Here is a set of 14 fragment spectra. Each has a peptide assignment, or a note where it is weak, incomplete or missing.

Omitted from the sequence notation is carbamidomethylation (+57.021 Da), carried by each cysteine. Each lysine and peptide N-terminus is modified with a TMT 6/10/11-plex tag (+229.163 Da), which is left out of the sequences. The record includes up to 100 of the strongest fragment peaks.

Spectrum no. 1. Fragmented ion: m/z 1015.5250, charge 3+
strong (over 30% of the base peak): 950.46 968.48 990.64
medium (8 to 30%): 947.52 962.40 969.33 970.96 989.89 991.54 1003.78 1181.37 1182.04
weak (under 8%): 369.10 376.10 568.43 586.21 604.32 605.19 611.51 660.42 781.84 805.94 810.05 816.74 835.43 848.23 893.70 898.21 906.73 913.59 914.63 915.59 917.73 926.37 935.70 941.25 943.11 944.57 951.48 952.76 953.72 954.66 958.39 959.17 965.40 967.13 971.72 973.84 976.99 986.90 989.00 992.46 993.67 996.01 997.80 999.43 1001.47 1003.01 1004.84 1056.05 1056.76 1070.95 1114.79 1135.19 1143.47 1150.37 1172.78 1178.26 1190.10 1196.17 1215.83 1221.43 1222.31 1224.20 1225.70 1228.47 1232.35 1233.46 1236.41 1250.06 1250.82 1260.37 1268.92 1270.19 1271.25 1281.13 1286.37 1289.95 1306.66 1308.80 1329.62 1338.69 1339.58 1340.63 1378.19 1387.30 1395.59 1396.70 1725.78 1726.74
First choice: TVSSPPTS[Phospho]PRPGSAATVSASTSNIIPPR
Confidence in the match: 50%
Next best: TVSS[Phospho]PPTSPRPGSAATVSASTSNIIPPR, 20%; TVSSPPTSPRPGSAATVSASTS[Phospho]NIIPPR, 10%; TVSSPPTSPRPGSAATVSAST[Phospho]SNIIPPR, 5%
Explained peaks (best match): 369.10 = y3+, 604.32 = b4+, 605.19 = b4+ iso1, 611.51 = b10-H3PO4++, 968.48 = b8-H3PO4+, 969.33 = b8-H3PO4+ iso1, 989.89 = y20++, 1215.83 = y25-H3PO4++, 1225.70 = b23++, 1289.95 = b25-H3PO4++, 1725.78 = y18+, 1726.74 = y18+ iso1

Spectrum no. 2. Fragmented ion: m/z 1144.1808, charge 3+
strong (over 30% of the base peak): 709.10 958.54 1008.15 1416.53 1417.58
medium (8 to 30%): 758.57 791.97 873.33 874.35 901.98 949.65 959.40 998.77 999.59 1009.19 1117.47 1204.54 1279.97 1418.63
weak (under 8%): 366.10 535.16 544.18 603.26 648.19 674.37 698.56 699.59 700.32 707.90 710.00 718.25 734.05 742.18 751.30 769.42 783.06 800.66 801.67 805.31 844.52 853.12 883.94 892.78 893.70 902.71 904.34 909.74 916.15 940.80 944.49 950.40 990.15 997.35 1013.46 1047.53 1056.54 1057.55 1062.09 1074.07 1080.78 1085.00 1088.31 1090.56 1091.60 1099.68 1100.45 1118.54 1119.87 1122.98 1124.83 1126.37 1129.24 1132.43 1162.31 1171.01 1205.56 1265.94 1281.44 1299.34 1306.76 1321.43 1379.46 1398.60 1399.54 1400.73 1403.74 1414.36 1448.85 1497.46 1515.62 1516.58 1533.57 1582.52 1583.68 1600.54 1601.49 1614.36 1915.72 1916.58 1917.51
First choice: TCNS[Phospho]PQNSTDSVSDIVPDSPFPGALGSDTR
Confidence in the match: 85%
Cleavages seen: 12 of 29
Explained peaks: 535.16 = y5+, 648.19 = y6+, 709.10 = y14++, 758.57 = y15++, 873.33 = y9+, 874.35 = y9+ iso1, 901.98 = b14++, 949.65 = b15-H2O++ or b15-NH3++, 958.54 = b15++, 997.35 = b6+, 998.77 = b16-H2O++, 1008.15 = b16++, 1013.46 = b7-H3PO4+, 1117.47 = y11+, 1118.54 = y11+ iso1, 1204.54 = y12+, 1205.56 = y12+ iso1, 1279.97 = b21++, 1299.34 = b9+, 1398.60 = y14-H2O+, 1414.36 = b10+, 1416.53 = y14+, 1417.58 = y14+ iso1, 1515.62 = y15+, 1516.58 = y15+ iso1, 1582.52 = b12-H2O+, 1600.54 = b12+, 1601.49 = b12+ iso1, 1915.72 = b15+, 1916.58 = b15+ iso1

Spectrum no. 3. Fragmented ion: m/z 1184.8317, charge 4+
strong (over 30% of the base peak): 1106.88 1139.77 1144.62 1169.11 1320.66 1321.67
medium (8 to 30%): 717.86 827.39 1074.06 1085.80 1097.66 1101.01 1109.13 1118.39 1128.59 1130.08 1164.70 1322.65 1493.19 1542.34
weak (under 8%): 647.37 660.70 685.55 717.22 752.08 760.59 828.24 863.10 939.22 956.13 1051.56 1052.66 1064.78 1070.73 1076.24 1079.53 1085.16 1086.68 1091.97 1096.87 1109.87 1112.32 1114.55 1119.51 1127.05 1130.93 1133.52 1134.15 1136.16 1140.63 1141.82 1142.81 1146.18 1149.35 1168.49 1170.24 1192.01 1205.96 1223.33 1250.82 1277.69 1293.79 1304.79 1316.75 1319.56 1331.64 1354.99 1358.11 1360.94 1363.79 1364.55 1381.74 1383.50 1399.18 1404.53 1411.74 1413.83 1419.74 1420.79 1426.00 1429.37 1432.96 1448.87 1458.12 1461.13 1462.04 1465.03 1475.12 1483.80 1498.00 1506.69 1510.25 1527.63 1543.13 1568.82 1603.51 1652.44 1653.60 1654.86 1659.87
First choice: NIM[Oxidation]TQQKDS[Phospho]FEM[Oxidation]EEVQSTEGEAPHVPATYQLGLTK
Confidence in the match: 70%
Next best: NIM[Oxidation]T[Phospho]QQKDSFEM[Oxidation]EEVQSTEGEAPHVPATYQLGLTK, 15%; NIM[Oxidation]TQQKDSFEM[Oxidation]EEVQS[Phospho]TEGEAPHVPATYQLGLTK, 10%
Explained peaks (best match): 647.37 = y4+, 717.86 = b8++, 752.08 = b9-H3PO4++, 760.59 = y5+, 827.39 = y13++, 1051.56 = y7+, 1074.06 = b24-H3PO4+++, 1106.88 = b24+++ or b25-H3PO4+++, 1139.77 = b25+++, 1320.66 = y10+, 1321.67 = y10+ iso1, 1419.74 = y11+, 1493.19 = b22-H3PO4++, 1542.34 = b22++

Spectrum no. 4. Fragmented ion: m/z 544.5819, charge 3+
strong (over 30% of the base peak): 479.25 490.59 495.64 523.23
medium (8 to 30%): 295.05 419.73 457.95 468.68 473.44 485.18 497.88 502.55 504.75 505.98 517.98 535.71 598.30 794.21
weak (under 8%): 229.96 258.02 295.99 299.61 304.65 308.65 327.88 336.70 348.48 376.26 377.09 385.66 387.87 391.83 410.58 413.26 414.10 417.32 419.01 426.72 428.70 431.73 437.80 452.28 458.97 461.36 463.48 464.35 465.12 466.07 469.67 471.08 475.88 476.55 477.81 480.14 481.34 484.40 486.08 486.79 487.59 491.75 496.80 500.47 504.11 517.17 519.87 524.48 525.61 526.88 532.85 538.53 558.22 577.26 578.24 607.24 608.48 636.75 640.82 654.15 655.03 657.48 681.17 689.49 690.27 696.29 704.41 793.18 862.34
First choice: unassigned

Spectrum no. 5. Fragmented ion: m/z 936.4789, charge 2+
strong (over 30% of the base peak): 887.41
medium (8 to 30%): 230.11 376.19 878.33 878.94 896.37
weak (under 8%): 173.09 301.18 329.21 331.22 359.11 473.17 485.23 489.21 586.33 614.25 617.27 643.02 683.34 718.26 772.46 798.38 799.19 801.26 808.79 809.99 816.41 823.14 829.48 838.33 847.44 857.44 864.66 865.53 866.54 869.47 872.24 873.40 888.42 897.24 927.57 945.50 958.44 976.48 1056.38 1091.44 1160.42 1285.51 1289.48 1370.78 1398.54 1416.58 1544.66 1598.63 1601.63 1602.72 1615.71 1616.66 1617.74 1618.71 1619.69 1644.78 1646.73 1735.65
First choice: VRES[Phospho]DEETQIK
Confidence in the match: 98%
Cleavages seen: 6 of 10
Explained peaks: 376.19 = y1+, 485.23 = b2+, 489.21 = y2+, 683.34 = b4-H3PO4+, 718.26 = y4+, 798.38 = b5-H3PO4+, 799.19 = b5-H3PO4+ iso1, 847.44 = y5+, 878.33 = b5-H2O+, 887.41 = precursor-H3PO4++, 896.37 = b5+, 897.24 = b5+ iso1, 958.44 = y6-H2O+, 976.48 = y6+, 1056.38 = b7-H3PO4+, 1285.51 = b9-H3PO4+, 1289.48 = y9-H3PO4+, 1398.54 = b10-H3PO4+

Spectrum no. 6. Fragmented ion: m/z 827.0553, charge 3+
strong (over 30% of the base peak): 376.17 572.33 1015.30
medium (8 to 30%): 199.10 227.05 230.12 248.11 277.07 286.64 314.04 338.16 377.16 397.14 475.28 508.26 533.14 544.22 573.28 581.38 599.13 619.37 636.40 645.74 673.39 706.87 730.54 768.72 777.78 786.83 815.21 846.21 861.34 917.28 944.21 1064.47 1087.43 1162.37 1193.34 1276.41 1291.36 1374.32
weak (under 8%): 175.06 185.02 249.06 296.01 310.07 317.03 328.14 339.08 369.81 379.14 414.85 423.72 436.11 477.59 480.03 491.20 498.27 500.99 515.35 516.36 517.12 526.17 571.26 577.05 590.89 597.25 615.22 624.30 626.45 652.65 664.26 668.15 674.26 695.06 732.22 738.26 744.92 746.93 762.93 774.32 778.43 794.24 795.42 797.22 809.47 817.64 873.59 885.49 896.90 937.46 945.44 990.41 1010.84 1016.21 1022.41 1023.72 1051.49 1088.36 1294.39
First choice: SS[Phospho]DSEEAFETPESTTPVK
Confidence in the match: 50%
Next best: S[Phospho]SDSEEAFETPESTTPVK, 50%
Explained peaks (best match): 286.64 = y3++, 317.03 = b1+, 376.17 = y1+, 377.16 = y1+ iso1, 475.28 = y2+, 508.26 = b7++, 544.22 = y8++, 572.33 = y3+, 573.28 = y3+ iso1, 597.25 = b9-H3PO4++, 599.13 = b3+, 668.15 = b4-H2O+, 673.39 = y4+, 674.26 = y4+ iso1, 768.72 = y12++, 774.32 = y5+, 797.22 = b5-H2O+, 815.21 = b5+, 846.21 = b6-H3PO4+, 861.34 = y6+, 917.28 = b7-H3PO4+, 944.21 = b6+, 990.41 = y7+, 1015.30 = b7+, 1016.21 = b7+ iso1, 1064.47 = b8-H3PO4+, 1087.43 = y8+, 1088.36 = y8+ iso1, 1162.37 = b8+, 1193.34 = b9-H3PO4+, 1291.36 = b9+, 1294.39 = b10-H3PO4+

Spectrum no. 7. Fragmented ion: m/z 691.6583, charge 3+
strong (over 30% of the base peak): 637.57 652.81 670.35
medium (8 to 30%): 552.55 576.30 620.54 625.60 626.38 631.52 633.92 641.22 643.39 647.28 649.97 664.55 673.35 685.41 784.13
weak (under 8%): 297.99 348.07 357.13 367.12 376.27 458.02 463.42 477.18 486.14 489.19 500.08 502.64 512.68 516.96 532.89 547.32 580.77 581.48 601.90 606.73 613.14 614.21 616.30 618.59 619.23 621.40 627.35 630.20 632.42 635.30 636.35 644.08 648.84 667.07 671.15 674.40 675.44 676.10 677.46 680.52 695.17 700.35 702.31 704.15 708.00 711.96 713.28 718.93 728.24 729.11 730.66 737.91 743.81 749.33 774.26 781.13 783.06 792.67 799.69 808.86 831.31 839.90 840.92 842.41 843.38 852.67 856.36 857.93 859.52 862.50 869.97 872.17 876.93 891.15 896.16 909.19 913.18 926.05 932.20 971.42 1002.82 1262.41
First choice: ES[Phospho]SDENLM[Oxidation]EHSLK
Confidence in the match: 80%
Next best: ESS[Phospho]DENLM[Oxidation]EHSLK, 15%
Explained peaks (best match): 376.27 = y1+, 576.30 = y3+, 613.14 = b3+, 630.20 = b4-H3PO4+, 664.55 = y9-H2O++, 673.35 = y9++, 728.24 = b4+, 729.11 = b4+ iso1, 743.81 = b11-H3PO4++, 842.41 = y5+

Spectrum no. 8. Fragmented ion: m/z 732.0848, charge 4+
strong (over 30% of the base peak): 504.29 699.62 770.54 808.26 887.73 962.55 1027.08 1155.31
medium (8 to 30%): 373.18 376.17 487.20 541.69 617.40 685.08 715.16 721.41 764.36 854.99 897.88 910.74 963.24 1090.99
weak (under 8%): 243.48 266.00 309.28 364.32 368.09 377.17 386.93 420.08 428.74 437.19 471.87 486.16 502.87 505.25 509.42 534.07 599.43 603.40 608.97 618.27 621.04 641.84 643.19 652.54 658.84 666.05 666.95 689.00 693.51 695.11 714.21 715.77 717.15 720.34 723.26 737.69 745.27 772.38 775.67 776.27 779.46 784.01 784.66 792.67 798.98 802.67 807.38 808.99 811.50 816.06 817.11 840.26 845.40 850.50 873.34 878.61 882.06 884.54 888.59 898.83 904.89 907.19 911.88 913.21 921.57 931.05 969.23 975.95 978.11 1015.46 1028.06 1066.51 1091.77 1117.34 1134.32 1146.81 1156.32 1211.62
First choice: YQEDS[Phospho]DPERSDYEEQQLQK
Confidence in the match: 70%
Next best: Y[Phospho]QEDSDPERSDYEEQQLQK, 20%; YQEDSDPERS[Phospho]DYEEQQLQK, 10%
Explained peaks (best match): 373.18 = y4++, 376.17 = y1+, 377.17 = y1+ iso1, 487.20 = y2-NH3+, 504.29 = y2+, 505.25 = y2+ iso1, 617.40 = y3+, 618.27 = y3+ iso1, 715.16 = b9++ or y15-H2O+++, 721.41 = y15+++, 897.88 = b12++, 962.55 = b13++, 978.11 = b14-H3PO4++, 1027.08 = b14++, 1090.99 = b15++, 1155.31 = b16++

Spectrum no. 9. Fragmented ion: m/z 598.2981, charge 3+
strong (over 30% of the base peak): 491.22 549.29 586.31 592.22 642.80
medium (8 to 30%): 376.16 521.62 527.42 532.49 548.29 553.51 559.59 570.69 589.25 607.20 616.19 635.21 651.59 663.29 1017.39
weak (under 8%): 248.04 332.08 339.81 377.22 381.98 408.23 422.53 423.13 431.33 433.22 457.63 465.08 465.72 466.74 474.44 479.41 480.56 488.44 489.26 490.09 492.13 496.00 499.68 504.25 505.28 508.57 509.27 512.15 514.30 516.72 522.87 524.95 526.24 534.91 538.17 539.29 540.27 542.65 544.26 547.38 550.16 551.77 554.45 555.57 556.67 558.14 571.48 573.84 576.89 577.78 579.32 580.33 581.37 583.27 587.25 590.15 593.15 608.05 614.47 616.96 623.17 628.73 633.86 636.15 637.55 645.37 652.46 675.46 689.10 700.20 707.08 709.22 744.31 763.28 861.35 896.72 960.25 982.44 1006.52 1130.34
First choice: S[Phospho]VTM[Oxidation]TDGLTADK
Confidence in the match: 70%
Next best: SVT[Phospho]M[Oxidation]TDGLTADK, 25%
Explained peaks (best match): 376.16 = y1+, 377.22 = y1+ iso1, 491.22 = y2+, 492.13 = y2+ iso1, 592.22 = precursor-H2O+++, 607.20 = b9-H2O++, 616.19 = b9++, 642.80 = b10-H2O++, 651.59 = b10++, 663.29 = y4+, 744.31 = b4+, 960.25 = b6+, 1017.39 = b7+, 1130.34 = b8+

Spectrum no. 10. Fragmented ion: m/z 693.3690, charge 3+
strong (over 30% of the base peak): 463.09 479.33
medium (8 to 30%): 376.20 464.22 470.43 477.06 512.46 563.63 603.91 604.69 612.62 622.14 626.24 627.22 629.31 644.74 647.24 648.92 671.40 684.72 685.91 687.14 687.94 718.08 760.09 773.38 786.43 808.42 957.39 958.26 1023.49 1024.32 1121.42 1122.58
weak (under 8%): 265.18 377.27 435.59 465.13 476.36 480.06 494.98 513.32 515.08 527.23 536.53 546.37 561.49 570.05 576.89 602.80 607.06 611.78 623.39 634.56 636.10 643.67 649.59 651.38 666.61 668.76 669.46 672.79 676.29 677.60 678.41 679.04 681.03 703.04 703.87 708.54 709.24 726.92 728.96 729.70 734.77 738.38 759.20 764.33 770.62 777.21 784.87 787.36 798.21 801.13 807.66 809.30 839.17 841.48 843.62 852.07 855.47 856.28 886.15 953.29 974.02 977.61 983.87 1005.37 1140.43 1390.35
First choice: LSSGLVS[Phospho]PAPSFYSK
Confidence in the match: 98%
Cleavages seen: 7 of 14
Explained peaks: 376.20 = y1+, 377.27 = y1+ iso1, 463.09 = y2+, 464.22 = y2+ iso1, 477.06 = b7++ or b8-H3PO4++, 479.33 = y6++, 512.46 = b9-H3PO4++, 563.63 = y8++, 604.69 = b11-H3PO4++, 626.24 = y3+, 644.74 = b11-H2O++ or b11-NH3++, 647.24 = y9++ or y10-H3PO4++, 703.87 = y11-H3PO4++, 773.38 = y4+, 786.43 = b6+, 787.36 = b6+ iso1, 808.42 = b13++, 855.47 = b7-H3PO4+, 856.28 = b7-H3PO4+ iso1, 953.29 = b7+, 957.39 = y6+, 1023.49 = b9-H3PO4+, 1121.42 = b9+, 1122.58 = b9+ iso1

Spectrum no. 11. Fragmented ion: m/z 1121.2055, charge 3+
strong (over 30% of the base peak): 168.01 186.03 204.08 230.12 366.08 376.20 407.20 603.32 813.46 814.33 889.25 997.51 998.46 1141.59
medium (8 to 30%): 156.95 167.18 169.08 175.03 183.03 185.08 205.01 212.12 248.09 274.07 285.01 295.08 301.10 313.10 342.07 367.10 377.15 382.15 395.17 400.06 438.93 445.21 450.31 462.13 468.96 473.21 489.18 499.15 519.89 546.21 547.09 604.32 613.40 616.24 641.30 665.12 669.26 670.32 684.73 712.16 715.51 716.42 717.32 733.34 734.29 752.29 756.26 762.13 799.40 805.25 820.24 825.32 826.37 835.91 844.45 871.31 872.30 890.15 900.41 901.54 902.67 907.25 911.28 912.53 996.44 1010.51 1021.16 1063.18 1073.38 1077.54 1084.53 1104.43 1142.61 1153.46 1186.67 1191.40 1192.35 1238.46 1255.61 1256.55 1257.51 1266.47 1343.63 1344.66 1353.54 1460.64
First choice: M[Oxidation]QNNSS[Phospho]PSISPNTSFTSDGSPSPLGGIK
Confidence in the match: 70%
Next best: M[Oxidation]QNNSSPSIS[Phospho]PNTSFTSDGSPSPLGGIK, 10%; M[Oxidation]QNNSSPS[Phospho]ISPNTSFTSDGSPSPLGGIK, 10%
Explained peaks (best match): 376.20 = y1+, 407.20 = y6++, 489.18 = y2+, 546.21 = y3+, 547.09 = y3+ iso1, 603.32 = y4+, 604.32 = y4+ iso1, 716.42 = y5+, 717.32 = y5+ iso1, 733.34 = b4+, 813.46 = y6+, 814.33 = y6+ iso1, 820.24 = b5+, 889.25 = b6-H3PO4+, 890.15 = b6-H3PO4+ iso1, 900.41 = y7+, 901.54 = y7+ iso1, 996.44 = y18++, 997.51 = y8+, 998.46 = y8+ iso1, 1073.38 = b8-H3PO4+, 1084.53 = y9+, 1141.59 = y10+, 1142.61 = y10+ iso1, 1256.55 = y11+, 1257.51 = y11+ iso1, 1343.63 = y12+, 1344.66 = y12+ iso1

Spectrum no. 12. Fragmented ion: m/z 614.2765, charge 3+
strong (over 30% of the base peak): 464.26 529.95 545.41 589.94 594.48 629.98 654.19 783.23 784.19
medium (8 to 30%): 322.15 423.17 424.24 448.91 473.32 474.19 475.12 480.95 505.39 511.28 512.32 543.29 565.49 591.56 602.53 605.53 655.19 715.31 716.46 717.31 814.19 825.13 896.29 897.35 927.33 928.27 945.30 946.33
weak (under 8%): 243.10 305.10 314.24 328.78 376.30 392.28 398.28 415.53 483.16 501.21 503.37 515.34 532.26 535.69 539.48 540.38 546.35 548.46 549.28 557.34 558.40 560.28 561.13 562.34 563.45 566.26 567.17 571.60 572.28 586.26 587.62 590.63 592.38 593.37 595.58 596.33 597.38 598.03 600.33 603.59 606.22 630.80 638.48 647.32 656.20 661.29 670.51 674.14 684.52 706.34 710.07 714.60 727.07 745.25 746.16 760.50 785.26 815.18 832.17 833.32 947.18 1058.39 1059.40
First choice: CS[Phospho]TSSLLEACTFR
Confidence in the match: 80%
Next best: CST[Phospho]SSLLEACTFR, 10%; CSTS[Phospho]SLLEACTFR, 5%
Explained peaks (best match): 305.10 = y2-NH3+, 322.15 = y2+, 423.17 = y3+, 448.91 = y7++, 464.26 = b6-H2O++, 473.32 = b6++, 480.95 = b7-H3PO4++, 505.39 = y8++, 529.95 = b7++, 545.41 = b8-H3PO4++, 560.28 = b3-H3PO4+, 594.48 = b8++, 629.98 = b9++, 647.32 = b4-H3PO4+, 654.19 = y5+, 745.25 = b4+, 783.23 = y6+, 814.19 = b5-H2O+, 815.18 = b5-H2O+ iso1, 832.17 = b5+, 896.29 = y7+, 927.33 = b6-H2O+, 928.27 = b6-H2O+ iso1, 945.30 = b6+, 946.33 = b6+ iso1, 1058.39 = b7+, 1059.40 = b7+ iso1

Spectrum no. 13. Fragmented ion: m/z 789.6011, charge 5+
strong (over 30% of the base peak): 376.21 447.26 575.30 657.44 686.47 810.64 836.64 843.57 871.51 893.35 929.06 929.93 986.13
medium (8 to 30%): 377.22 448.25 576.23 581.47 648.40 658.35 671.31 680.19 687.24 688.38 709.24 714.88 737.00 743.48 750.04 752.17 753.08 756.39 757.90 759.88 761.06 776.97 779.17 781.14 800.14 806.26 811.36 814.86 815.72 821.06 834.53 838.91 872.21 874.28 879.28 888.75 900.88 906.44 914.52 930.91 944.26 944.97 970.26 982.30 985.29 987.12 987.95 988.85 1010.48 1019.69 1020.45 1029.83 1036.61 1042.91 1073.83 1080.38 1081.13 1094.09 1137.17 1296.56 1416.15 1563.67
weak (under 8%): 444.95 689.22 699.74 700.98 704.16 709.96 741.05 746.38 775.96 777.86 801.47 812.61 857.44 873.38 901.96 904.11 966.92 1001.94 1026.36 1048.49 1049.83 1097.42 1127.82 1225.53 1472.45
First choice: DRLSDS[Phospho]TTGADSLLDISSEADQQDLLSLLQAK
Confidence in the match: 30%
Next best: DRLSDSTT[Phospho]GADSLLDISSEADQQDLLSLLQAK, 25%; DRLS[Phospho]DSTTGADSLLDISSEADQQDLLSLLQAK, 20%; DRLSDST[Phospho]TGADSLLDISSEADQQDLLSLLQAK, 15%
Explained peaks (best match): 376.21 = y1+, 377.22 = y1+ iso1, 444.95 = y6++, 447.26 = y2+, 448.25 = y2+ iso1, 575.30 = y3+, 576.23 = y3+ iso1, 657.44 = b10++, 688.38 = y4+, 689.22 = y4+ iso1, 709.24 = b12-H3PO4++, 714.88 = b11++, 743.48 = y11++, 801.47 = y5+, 814.86 = b13++, 836.64 = y13++, 871.51 = b14++, 929.06 = b15++, 985.29 = b16++, 987.95 = y16++, 1137.17 = b19++, 1225.53 = b9-NH3+, 1296.56 = b10-NH3+

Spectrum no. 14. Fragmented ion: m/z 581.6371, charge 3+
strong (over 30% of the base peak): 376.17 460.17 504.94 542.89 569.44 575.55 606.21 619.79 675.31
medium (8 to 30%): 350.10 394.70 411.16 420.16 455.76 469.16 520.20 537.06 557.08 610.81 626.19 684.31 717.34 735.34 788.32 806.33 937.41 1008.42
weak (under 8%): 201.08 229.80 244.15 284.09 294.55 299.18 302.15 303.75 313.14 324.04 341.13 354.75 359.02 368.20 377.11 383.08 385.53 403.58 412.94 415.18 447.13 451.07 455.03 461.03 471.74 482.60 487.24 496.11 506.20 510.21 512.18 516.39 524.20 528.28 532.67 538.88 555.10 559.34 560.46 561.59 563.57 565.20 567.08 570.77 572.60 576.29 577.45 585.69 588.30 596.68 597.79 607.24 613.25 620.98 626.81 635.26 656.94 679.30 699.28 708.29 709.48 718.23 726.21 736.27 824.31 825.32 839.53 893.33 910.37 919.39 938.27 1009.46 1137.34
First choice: S[Phospho]ASAPTLAETEK
Confidence in the match: 65%
Next best: SAS[Phospho]APTLAETEK, 30%
Explained peaks (best match): 303.75 = y3++, 368.20 = y4++, 376.17 = y1+, 377.11 = y1+ iso1, 420.16 = b7-H3PO4++, 455.76 = b8-H3PO4++, 460.17 = y6++, 469.16 = b7++, 487.24 = y2-H2O+, 504.94 = b8++, 520.20 = b9-H3PO4++, 528.28 = b4-H3PO4+, 537.06 = b3-H2O+, 555.10 = b3+, 559.34 = y8++, 569.44 = b9++, 570.77 = b10-H3PO4++, 575.55 = precursor-H2O+++, 606.21 = y3+, 607.24 = y3+ iso1, 610.81 = b10-H2O++, 619.79 = b10++, 626.19 = b4+, 635.26 = b11-H3PO4++, 675.31 = b11-H2O++, 684.31 = b11++, 717.34 = y4-H2O+, 718.23 = y4-H2O+ iso1, 735.34 = y4+, 736.27 = y4+ iso1, 788.32 = y5-H2O+, 806.33 = y5+, 824.31 = b6+, 825.32 = b6+ iso1, 937.41 = b7+, 938.27 = b7+ iso1, 1008.42 = b8+, 1009.46 = b8+ iso1

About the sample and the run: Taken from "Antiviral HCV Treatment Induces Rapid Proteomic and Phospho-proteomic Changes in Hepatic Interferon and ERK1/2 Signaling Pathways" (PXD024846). The sample under study is from Homo sapiens. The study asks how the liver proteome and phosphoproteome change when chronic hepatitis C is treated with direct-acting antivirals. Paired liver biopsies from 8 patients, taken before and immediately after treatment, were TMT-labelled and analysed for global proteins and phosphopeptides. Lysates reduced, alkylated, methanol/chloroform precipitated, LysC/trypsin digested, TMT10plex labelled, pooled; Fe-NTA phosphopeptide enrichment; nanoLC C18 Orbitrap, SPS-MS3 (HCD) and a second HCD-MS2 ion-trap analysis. Instrument for these spectra: Orbitrap Fusion. Low-resolution MS/MS; allow 0.5 m/z on fragment masses.